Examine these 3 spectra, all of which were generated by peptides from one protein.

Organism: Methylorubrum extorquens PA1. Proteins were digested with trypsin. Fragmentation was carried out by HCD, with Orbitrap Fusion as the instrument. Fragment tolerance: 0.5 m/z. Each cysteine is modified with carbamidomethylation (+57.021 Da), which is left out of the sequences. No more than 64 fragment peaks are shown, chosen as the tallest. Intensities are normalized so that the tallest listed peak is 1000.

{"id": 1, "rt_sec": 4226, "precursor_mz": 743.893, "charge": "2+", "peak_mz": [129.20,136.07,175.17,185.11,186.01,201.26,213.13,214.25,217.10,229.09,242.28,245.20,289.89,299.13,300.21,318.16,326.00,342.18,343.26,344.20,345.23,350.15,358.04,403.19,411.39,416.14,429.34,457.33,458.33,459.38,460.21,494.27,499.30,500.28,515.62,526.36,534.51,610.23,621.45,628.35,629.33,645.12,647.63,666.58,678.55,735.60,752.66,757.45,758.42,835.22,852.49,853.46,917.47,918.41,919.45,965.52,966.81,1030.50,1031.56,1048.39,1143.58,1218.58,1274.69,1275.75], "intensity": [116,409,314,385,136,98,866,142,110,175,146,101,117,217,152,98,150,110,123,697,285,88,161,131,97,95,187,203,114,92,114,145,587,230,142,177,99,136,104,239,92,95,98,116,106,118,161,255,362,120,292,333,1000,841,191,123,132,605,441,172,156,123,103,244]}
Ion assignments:
175.17: y1 +R
499.30: y4 +PNI
628.35: y5 +E
757.45: y6 +E
917.47: y7 +C
1030.50: y8 +L
1143.58: y9 +L
1274.69: y10 +M
213.13: b2 +IV
344.20: b3 +M
457.33: b4 +L
185.11: a2
429.34: a4
500.28: y4 iso1
629.33: y5 iso1
1031.56: y8 iso1
Best candidate: IVMLLCEEPNIR - 0.99

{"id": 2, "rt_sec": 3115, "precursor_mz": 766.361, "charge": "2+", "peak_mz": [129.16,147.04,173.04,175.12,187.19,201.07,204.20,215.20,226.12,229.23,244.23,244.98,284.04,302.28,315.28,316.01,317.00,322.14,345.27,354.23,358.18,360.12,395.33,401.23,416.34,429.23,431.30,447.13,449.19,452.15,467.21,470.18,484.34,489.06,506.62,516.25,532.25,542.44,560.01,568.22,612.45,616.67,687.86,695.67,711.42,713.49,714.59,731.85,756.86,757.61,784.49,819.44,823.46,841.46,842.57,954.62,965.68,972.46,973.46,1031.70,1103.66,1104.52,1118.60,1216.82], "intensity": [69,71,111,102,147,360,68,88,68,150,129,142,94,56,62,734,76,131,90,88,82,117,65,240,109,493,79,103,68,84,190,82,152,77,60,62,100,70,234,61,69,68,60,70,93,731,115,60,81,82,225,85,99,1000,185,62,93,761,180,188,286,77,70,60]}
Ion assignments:
147.04: y1 +K
244.23: y2 +P
345.27: y3 +T
416.34: y4 +A
713.49: y7 +PAE
784.49: y8 +A
841.46: y9 +G
972.46: y10 +M
1103.66: y11 +M
1216.82: y12 +L
201.07: b2 +AE
316.01: b3 +D
429.23: b4 +L
819.44: b8
129.16: y1-18
226.12: y2-18
823.46: y9-18
954.62: y10-18
542.44: b5-18
173.04: a2
401.23: a4
532.25: a5
757.61: parent-18(2+)
714.59: y7 iso1
842.57: y9 iso1
973.46: y10 iso1
1104.52: y11 iso1
Best candidate: AEDLMMGAPAEATPK - 0.99

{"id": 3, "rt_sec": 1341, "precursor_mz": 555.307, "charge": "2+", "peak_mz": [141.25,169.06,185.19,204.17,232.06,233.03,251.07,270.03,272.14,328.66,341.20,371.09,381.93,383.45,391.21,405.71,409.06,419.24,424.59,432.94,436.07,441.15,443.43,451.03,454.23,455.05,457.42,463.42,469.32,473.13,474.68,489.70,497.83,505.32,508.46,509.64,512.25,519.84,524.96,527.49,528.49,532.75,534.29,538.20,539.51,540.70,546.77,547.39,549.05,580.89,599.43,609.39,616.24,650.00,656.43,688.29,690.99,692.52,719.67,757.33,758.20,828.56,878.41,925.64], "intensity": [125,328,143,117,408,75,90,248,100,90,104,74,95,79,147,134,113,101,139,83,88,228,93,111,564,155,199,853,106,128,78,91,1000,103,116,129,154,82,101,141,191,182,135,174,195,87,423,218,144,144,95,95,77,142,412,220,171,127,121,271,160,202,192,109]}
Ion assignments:
272.14: y2 +PR
457.42: y4 +GQ
528.49: y5 +A
599.43: y6 +A
656.43: y7 +G
757.33: y8 +T
828.56: y9 +A
925.64: y10 +P
463.42: y10(2+)
519.84: y11(2+) +I
185.19: b2 +AI
454.23: b5 +PAT
383.45: y3-17
692.52: b9-18
546.77: parent-18(2+)
455.05: b5 iso1
758.20: y8 iso1
Best candidate: AIPATGAAGQPR - 0.99

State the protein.
Aspartate--tRNA(Asp/Asn) ligase (aspS, B7KN33).

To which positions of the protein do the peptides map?
AIPATGAAGQPR (328-339), IVMLLCEEPNIR (552-563), AEDLMMGAPAEATPK (574-588).

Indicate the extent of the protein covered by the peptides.
Coverage = 39/604 residues = 6%.